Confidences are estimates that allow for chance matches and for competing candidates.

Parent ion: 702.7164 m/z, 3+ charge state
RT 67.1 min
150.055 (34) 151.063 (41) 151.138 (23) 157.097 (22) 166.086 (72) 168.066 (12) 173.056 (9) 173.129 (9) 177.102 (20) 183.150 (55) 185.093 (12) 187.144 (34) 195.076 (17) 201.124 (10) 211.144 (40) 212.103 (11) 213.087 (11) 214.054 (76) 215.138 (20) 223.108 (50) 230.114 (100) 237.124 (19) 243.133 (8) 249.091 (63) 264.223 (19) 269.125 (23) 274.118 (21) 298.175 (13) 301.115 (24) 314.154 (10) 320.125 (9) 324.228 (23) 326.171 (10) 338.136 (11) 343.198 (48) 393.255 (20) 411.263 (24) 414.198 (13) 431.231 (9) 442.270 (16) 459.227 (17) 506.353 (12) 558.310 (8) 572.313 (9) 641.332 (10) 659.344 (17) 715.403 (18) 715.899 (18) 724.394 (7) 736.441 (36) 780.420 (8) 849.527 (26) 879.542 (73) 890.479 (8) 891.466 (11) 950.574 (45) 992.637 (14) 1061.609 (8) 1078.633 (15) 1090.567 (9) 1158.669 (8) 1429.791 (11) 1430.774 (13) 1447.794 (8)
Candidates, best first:
- TM(ox)PILSPGNTQTLTELELK(+4)	99%
Formula: C91H152[2H]4N22O32S; Bond coverage: 11 of 18; Taxon: Homo sapiens; Precursor neutral mass: 2105.127 Da
Fragment ions:
y1 151.14
b2-CH4SO 185.09
b2 249.09
y2 264.22
internal-PGN 269.13
internal-LSP 298.18
internal-PIL 324.23
internal-QTL 343.20
internal-PILS 411.26
a4 431.23
b4 459.23
y4 506.35
b5 572.31
b6-H2O 641.33
b6 659.34
y13-H2O++ 715.40
y13-H2O++ M+1 715.90
y6 736.44
y7 849.53
y8 950.57
y9-NH3 1061.61
y9 1078.63
y13-H2O 1429.79
y13-NH3 1430.77
y13 1447.79

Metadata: Source species: Homo sapiens. Conditions of this sample: strain: HAP1; material: cells; dose: 5 µM; time: 4 hours; extract: diGly (ubiquitin remnant) peptide enrichment. Protease used: trypsin. Fragmentation was carried out by HCD, with Q Exactive Plus as the instrument.